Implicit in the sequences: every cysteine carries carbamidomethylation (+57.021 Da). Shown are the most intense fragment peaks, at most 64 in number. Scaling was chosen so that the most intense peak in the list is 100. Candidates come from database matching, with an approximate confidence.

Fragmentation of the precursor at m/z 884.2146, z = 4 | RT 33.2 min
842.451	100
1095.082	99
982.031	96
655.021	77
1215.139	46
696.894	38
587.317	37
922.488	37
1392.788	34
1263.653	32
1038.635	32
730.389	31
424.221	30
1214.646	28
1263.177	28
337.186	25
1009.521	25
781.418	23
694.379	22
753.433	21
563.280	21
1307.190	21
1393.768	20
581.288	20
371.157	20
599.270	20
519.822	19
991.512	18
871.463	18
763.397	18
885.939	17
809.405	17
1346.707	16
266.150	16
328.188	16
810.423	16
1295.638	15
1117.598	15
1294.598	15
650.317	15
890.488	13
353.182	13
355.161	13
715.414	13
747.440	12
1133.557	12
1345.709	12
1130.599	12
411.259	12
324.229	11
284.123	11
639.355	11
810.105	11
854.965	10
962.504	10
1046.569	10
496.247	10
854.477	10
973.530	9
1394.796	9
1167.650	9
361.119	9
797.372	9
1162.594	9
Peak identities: y5 (587.317), y6 +K (715.414), y9 +PLL (1038.635), y9++ (519.822), y12 +PQE (1392.788), y12++ (696.894), y13++ +L (753.433), y15++ +SD (854.477), y18++ +PSA (982.031), y18+++ (655.021), y19++ +E (1046.569), y20++ +P (1095.082), y20+++ (730.389), y21++ +A (1130.599), y23++ +PA (1214.646), y23+++ (810.105), y24++ +P (1263.177), y24+++ (842.451), y25+++ +S (871.463), b6 (599.270), b8 +PL (809.405), b9 +I (922.488), b10 +S (1009.521), b14 (1345.709), y18-NH3++ (973.530), b10-H2O (991.512), a8 (781.418), internal PPA (266.150), internal PDA (284.123), internal PLI (324.229), internal PPAA (337.186), internal SPPA (353.182), internal PQE (355.161), internal PDAS (371.157), internal SPLI (411.259), y23++ isotope (1215.139), b14 isotope (1346.707)
Best candidate: VEPDASPLISPPAAPEPSASDLPQEPLLKPLSDR 90%
Mods: none
Elemental formula: C157H253N39O53
Monoisotopic mass: 3532.8301 Da
Precursor error: -0.2 ppm
From protein: DNA-binding response regulator, LuxR family (MXAN_4072, Q1D523)
Residues: 154-187
Taxon: Myxococcus xanthus
Measured neutral mass: 3532.829 Da

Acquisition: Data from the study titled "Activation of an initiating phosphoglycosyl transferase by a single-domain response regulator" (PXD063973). Species: Myxococcus xanthus DK 1622. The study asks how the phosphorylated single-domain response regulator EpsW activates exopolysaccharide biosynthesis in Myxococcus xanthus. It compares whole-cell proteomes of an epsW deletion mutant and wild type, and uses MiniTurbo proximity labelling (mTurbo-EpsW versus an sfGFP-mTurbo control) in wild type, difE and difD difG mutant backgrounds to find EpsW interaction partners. Recorded for this sample: strain: DK1622 background; material: cells. The sample was digested using trypsin. Note that the data were acquired on Orbitrap Exploris 480 with HCD fragmentation.